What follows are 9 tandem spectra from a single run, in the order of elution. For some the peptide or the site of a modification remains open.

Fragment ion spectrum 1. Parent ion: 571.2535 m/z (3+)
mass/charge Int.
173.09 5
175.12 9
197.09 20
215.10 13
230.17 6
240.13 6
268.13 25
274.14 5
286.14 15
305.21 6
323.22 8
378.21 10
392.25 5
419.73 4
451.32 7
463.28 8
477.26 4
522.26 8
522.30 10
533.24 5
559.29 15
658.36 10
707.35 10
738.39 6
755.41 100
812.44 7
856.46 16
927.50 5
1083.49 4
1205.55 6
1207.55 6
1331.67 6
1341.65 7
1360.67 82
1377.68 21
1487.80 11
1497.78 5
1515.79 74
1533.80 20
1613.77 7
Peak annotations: 175.12 (y_1 +R) | 559.29 (y_4 +QQQ) | 658.36 (y_5 +V) | 755.41 (y_6 +P) | 378.21 (y_6 2+) | 738.39 (y_6-NH3) | 419.73 (y_7-H3PO4 2+) | 305.21 (whole tag)
Top hit: (tmtpro)-M(ox)AT(ph)AT(ph)PVQQQR selected as M+1 [fairly confident]
PTMs: a TMTpro tag on the N-terminus, oxidation on M1, phosphorylation on T3 and phosphorylation on T5; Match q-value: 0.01; Stretches of unproven order: M1-T5

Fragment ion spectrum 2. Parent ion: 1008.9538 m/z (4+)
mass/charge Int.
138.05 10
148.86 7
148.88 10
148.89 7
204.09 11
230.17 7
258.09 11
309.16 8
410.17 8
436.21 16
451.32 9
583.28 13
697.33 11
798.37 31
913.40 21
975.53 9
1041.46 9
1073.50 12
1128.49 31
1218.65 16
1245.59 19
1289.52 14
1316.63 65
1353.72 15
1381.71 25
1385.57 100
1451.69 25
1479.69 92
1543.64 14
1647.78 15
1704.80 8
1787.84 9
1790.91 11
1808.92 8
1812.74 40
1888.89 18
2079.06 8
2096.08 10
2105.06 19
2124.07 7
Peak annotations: 436.21 (y_4) | 583.28 (y_5 +F) | 697.33 (y_6 +N) | 798.37 (y_7 +T) | 913.40 (y_8 +D) | 1041.46 (y_9 +Q) | 1128.49 (y_10 +S) | 1385.57 (y_12 +PC(cam)) | 1543.64 (y_14 +GT) | 1812.74 (y_17 +PGN(deam)) | 1073.50 (b_6) | 1245.59 (b_8 +TA) | 1316.63 (b_9 +A) | 1479.69 (b_10 +Y) | 1647.78 (b_12 +PA) | 1704.80 (b_13 +G) | 975.53 (b_6-H3PO4) | 1218.65 (b_9-H3PO4) | 1381.71 (b_10-H3PO4) | 1787.84 (b_14-H2O) | 1808.92 (b_15-H3PO4) | 1888.89 (b_15-H2O) | 1451.69 (a_10) | 258.09 (internal PC(cam))
Top hit: (tmtpro)-RRS(ph)SSDTAAYPAGTTVGGTPGN(deam)GTPC(cam)SQDTNFSSSR [fairly confident]
PTMs: a TMTpro tag on the N-terminus, phosphorylation on S3, deamidation on N22 and carbamidomethylation on C26; Precursor mass error: -0.4 ppm; Stretches of unproven order: R1-D6, T7-A8, P11-A12, T14-T19, P20-N22, G23-T24, P25-C26, S33-R36

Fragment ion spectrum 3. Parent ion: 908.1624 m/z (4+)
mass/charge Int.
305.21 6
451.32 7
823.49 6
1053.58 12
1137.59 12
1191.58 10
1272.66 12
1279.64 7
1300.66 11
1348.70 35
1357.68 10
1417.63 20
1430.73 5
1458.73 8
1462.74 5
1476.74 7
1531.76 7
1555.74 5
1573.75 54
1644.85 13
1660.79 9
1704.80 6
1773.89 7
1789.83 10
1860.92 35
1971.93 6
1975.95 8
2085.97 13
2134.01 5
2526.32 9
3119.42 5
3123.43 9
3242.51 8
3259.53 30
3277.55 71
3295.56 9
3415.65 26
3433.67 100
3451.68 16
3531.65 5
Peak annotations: 451.32 (y_1 +K(tmtpro)) | 823.49 (y_4 +SER) | 1053.58 (y_6 +TE) | 1137.59 (b_8) | 1300.66 (b_9 +Y) | 1357.68 (b_10 +G) | 1458.73 (b_11 +T) | 1573.75 (b_12 +N(deam)) | 1348.70 (y_9-H2O) | 1462.74 (y_10-H2O) | 1555.74 (b_12-H2O) | 1272.66 (a_9) | 1430.73 (a_11) | 305.21 (whole tag)
Top hit: (tmtpro)-RGPNYTSGYGTN(deam)S(ph)ELS(ph)NPSETESERK(tmtpro) [leaning] or (tmtpro)-RGPNYTSGYGTNSELS(ph)NPS(ph)ETESERK(tmtpro) selected as M+1 [doubtful] or (tmtpro)-RGPNYTSGYGTNS(ph)ELSNPS(ph)ETESERK(tmtpro) selected as M+1 [doubtful]

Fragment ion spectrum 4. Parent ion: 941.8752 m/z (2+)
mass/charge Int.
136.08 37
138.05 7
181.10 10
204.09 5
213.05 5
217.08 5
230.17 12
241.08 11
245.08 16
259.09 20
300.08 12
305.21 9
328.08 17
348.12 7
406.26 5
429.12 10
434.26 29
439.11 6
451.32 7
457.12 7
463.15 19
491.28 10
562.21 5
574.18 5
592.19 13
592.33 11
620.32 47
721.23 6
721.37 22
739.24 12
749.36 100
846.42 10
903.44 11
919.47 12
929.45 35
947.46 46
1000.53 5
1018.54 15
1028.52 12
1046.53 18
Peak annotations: 434.26 (b_1 +(tmtpro)-E) | 491.28 (b_2 +G) | 620.32 (b_3 +E) | 749.36 (b_4 +E) | 846.42 (b_5 +P) | 947.46 (b_6 +T) | 1046.53 (b_7 +V) | 259.09 (y_2-H2O) | 739.24 (y_6-H3PO4) | 929.45 (b_6-H2O) | 1028.52 (b_7-H2O) | 406.26 (a_1) | 592.33 (a_3) | 721.37 (a_4) | 919.47 (a_6) | 1018.54 (a_7) | 217.08 (internal DE-CO) | 245.08 (internal DE) | 136.08 (imm. Y) | 305.21 (whole tag)
Top hit: (tmtpro)-EGEEPTVYS(ph)DDEE [confident]
PTMs: a TMTpro tag on the N-terminus and phosphorylation on S9; Precursor mass error: -0.4 ppm; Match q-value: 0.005; Peptide ends: one end was not made by the enzyme; Stretches of unproven order: Y8-E13

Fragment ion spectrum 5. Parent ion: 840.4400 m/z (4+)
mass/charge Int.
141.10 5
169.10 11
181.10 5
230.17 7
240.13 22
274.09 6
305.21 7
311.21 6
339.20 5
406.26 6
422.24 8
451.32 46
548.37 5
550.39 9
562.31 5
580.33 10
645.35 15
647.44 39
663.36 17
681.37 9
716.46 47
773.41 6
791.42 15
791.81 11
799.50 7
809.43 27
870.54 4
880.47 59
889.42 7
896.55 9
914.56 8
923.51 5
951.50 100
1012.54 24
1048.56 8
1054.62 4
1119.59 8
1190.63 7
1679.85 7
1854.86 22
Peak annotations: 451.32 (y_1 +K(tmtpro)) | 550.39 (y_2 +V) | 647.44 (y_3 +P) | 1012.54 (y_6 +PTS(ph)) | 406.26 (b_1 +(tmtpro)-T) | 580.33 (b_3 +SS) | 681.37 (b_4 +T) | 809.43 (b_5 +Q) | 880.47 (b_6 +A) | 951.50 (b_7 +A) | 1048.56 (b_8 +P) | 1119.59 (b_9 +A) | 1190.63 (b_10 +A) | 716.46 (y_4-H3PO4) | 914.56 (y_6-H3PO4) | 562.31 (b_3-H2O) | 663.36 (b_4-H2O) | 791.42 (b_5-H2O) | 923.51 (a_7) | 141.10 (internal AP-CO) | 169.10 (internal AP) | 240.13 (internal AAP) | 339.20 (internal PAAV) | 305.21 (whole tag)
Top hit: (tmtpro)-TSSTQAAPAAVTAPTLSSNQGTPTS(ph)PVK(tmtpro) [confident]
PTMs: a TMTpro tag on the N-terminus, phosphorylation on S25 and a TMTpro tag on K28; Precursor mass error: -0.2 ppm; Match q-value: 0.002; Peptide ends: one end was not made by the enzyme; Stretches of unproven order: V11-T22, P23-S25

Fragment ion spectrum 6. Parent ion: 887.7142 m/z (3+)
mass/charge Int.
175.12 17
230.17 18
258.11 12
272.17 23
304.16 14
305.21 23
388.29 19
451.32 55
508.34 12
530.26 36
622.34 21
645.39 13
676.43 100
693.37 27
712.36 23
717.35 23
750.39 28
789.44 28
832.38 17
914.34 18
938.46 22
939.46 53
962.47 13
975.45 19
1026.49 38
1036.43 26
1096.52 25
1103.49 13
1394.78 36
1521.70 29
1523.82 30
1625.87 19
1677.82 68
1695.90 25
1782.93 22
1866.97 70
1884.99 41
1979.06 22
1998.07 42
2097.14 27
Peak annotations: 175.12 (y_1 +R) | 304.16 (y_2 +E) | 717.35 (y_6) | 832.38 (y_7 +D) | 1103.49 (y_10 +EAA) | 914.34 (b_5) | 305.21 (whole tag)
Top hit: (tmtpro)-S(ph)PDDDLGSSNWEAADLGNEER [fairly confident]
PTMs: a TMTpro tag on the N-terminus and phosphorylation on S1; Precursor mass error: +0.3 ppm; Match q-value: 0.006; Peptide ends: one end was not made by the enzyme; Stretches of unproven order: S1-D5, L6-W11, E12-A14, L16-E19

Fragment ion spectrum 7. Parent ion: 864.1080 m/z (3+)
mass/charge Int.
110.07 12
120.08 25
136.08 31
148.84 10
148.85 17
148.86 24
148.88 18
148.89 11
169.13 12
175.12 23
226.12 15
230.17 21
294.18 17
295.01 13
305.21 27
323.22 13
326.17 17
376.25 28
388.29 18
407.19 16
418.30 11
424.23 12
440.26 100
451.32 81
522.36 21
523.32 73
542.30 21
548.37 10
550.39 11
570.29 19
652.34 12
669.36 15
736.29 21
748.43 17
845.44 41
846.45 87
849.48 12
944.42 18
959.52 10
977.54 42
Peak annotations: 175.12 (y_1 +R) | 440.26 (y_4 +PPA) | 944.42 (y_8) | 376.25 (b_1 +(tmtpro)-A) | 523.32 (b_2 +F) | 748.43 (b_4 +PQ) | 849.48 (b_5 +T) | 977.54 (b_6 +Q) | 652.34 (y_6-H3PO4) | 846.45 (y_8-H3PO4) | 959.52 (b_6-H2O) | 226.12 (internal PQ) | 294.18 (internal PPV) | 326.17 (internal PVE) | 570.29 (internal PPVEF) | 669.36 (internal PPVEFV) | 120.08 (imm. F) | 305.21 (whole tag)
Top hit: (tmtpro)-AFPQTQPPVEFVPPET(ph)PPAR selected as M+1 [fairly confident]
PTMs: a TMTpro tag on the N-terminus and phosphorylation on T16; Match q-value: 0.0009; Stretches of unproven order: P3-Q4, P7-V12, P13-T16, P17-A19

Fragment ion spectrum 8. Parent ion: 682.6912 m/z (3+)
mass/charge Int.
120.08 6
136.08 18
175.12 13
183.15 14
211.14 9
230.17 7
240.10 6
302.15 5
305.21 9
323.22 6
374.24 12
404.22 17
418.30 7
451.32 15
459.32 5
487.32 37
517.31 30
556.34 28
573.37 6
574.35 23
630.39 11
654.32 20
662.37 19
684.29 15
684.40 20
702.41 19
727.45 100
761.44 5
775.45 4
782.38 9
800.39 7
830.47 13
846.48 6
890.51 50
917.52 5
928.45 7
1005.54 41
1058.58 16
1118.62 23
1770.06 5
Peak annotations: 175.12 (y_1 +R) | 404.22 (y_4 +GTA) | 517.31 (y_5 +L) | 630.39 (y_6 +I) | 727.45 (y_7 +P) | 890.51 (y_8 +Y) | 1005.54 (y_9 +D) | 1118.62 (y_10 +L) | 800.39 (b_4) | 928.45 (b_5 +Q) | 487.32 (b_2-H3PO4) | 574.35 (b_3-H3PO4) | 654.32 (b_3-H2O) | 702.41 (b_4-H3PO4) | 782.38 (b_4-H2O) | 830.47 (b_5-H3PO4) | 1058.58 (b_7-H3PO4) | 183.15 (internal PI-CO) | 211.14 (internal PI) | 136.08 (imm. Y) | 305.21 (whole tag)
Top hit: (tmtpro)-S(ph)LSQQLDYPILGTAR [confident]
PTMs: a TMTpro tag on the N-terminus and phosphorylation on S1; Precursor mass error: -0.1 ppm; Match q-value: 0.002; Stretches of unproven order: S1-Q4, G12-A14

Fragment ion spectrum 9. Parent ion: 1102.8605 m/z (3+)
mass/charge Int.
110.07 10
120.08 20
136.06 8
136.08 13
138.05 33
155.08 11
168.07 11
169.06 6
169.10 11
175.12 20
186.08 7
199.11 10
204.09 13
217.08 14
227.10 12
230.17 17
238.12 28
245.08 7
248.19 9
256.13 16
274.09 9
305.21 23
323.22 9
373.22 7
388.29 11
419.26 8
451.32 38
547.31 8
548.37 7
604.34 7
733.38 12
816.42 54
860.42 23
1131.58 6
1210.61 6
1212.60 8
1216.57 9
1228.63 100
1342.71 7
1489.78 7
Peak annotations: 175.12 (y_1 +R) | 373.22 (y_3 +PT) | 860.42 (y_8) | 1131.58 (y_11 +ASL) | 1228.63 (y_12 +P) | 419.26 (b_1 +(tmtpro)-N) | 547.31 (b_2 +Q) | 604.34 (b_3 +G) | 733.38 (b_4 +E) | 1210.61 (y_12-H2O) | 816.42 (b_5-H3PO4) | 1216.57 (b_9-H3PO4) | 155.08 (internal PG) | 169.10 (internal PA) | 199.11 (internal PT) | 217.08 (internal DT) | 238.12 (internal TPG-H2O) | 256.13 (internal TPG) | 120.08 (imm. F) | 305.21 (whole tag)
Top hit: (tmtpro)-NQGET(ph)PTSDTPGTFFLPASLSANNTPTR selected as M+1 [leaning]

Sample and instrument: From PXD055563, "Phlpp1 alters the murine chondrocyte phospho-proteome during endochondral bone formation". Sample species: Mus musculus. Cell lysis in SDS/TEAB, S-trap trypsin digestion, TMTpro labelling, basic pH fractionation into 12 concatenated fractions; part analysed as total proteome, rest Fe-NTA phosphopeptide enriched; nanoLC C18 120 min gradient, Orbitrap Eclipse DDA. Conditions of this sample: material: chondrocytes; extract: phosphopeptide enriched (Fe-NTA); fraction: 11. Digestion: trypsin.